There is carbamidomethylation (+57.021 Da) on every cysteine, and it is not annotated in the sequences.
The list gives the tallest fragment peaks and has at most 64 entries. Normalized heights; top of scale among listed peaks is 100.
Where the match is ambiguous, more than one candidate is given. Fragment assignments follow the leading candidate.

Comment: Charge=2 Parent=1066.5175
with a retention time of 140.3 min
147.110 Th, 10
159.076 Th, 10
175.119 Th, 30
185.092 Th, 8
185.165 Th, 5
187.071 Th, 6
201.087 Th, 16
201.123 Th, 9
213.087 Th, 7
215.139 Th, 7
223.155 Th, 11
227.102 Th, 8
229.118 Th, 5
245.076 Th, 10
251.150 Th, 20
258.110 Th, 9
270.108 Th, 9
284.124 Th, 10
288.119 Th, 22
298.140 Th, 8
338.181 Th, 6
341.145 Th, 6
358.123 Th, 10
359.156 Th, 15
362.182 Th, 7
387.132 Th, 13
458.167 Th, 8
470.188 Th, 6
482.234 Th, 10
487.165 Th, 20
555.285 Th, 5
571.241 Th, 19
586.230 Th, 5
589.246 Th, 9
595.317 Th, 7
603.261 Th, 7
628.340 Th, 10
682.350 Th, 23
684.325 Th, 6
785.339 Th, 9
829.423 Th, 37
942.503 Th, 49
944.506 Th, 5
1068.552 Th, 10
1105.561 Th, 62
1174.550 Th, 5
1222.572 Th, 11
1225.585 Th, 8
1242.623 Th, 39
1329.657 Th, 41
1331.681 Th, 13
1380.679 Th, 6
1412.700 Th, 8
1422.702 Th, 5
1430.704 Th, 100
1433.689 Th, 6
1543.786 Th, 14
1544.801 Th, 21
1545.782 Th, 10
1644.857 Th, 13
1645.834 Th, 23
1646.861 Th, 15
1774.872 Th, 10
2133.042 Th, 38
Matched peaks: y1 +R 175.119, y2 +Y 338.181, y4 +GS 482.234, y5 +L 595.317, y6 +S 682.350, y7 +F 829.423, y8 +L 942.503, y9 +Y 1105.561, y10 +H 1242.623, y11 +S 1329.657, y12 +T 1430.704, y13 +I 1543.786, b2 +TG 159.076, b3 +E 288.119, b4 +A 359.156, b6 +ET 589.246, y12-H2O 1412.700, b3-H2O 270.108, b4-H2O 341.145, b5-H2O 470.188, b6-H2O 571.241, b7-H2O 684.325, GE internal 187.071, EA internal 201.087, SL internal 201.123, TI internal 215.139, GEA internal 258.110, y13 13C 1544.801
Match: TGEAETITSHYLFSLGSYR - confident, 99%
PTMs: none
Chemical formula: C95H142N24O32
Theoretical neutral mass: 2131.0222 Da
Precursor mass error: -0.8 ppm
Bonds covered: 15 of 18
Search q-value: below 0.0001
Organism: Schistosoma mansoni
Precursor neutral mass: 2131.020 Da
Residues the ladder does not order: T1-G2, E5-T6, G16-S17

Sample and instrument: Organism(s): Schistosoma mansoni. Sample details: material: male head; time: adult, 45 days after mouse infection; sex: male. The protein sample was treated with trypsin for digestion.